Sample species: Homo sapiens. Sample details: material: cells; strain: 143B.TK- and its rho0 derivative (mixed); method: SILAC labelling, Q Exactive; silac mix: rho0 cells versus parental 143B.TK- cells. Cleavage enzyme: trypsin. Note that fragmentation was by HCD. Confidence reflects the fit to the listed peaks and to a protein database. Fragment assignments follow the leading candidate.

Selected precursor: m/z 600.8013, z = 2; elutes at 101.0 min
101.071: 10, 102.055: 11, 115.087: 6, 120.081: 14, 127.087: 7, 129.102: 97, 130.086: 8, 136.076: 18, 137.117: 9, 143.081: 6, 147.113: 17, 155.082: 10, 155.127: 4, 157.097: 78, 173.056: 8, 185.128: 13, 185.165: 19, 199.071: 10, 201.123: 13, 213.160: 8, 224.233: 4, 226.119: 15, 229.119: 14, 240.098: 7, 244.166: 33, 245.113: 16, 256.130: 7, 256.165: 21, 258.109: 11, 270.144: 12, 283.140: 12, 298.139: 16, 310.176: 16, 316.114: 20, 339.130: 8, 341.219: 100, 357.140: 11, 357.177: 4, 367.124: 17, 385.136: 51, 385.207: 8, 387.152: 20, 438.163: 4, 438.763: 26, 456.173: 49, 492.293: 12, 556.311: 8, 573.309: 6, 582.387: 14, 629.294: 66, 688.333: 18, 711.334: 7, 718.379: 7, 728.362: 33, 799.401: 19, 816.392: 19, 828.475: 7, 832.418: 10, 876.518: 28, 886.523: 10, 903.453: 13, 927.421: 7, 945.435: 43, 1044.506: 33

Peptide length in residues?
It has 10 residues.

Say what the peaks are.
147.113,y1
244.166,y2
341.219,y3
573.309,y5
688.333,y6
816.392,y7
945.435,y8
1044.506,y9
157.097,b1
256.165,b2
385.207,b3
130.086,y1-NH3
927.421,y8-H2O
711.334,b6-H2O
129.102,a1
201.123,int VE-CO
229.119,int VE
240.098,int EQ-H2O
258.109,int EQ
357.177,int VEQ
101.071,immonium Q
102.055,immonium E

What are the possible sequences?
1) (carb)-IVEQDTMPPK, very strong, 99%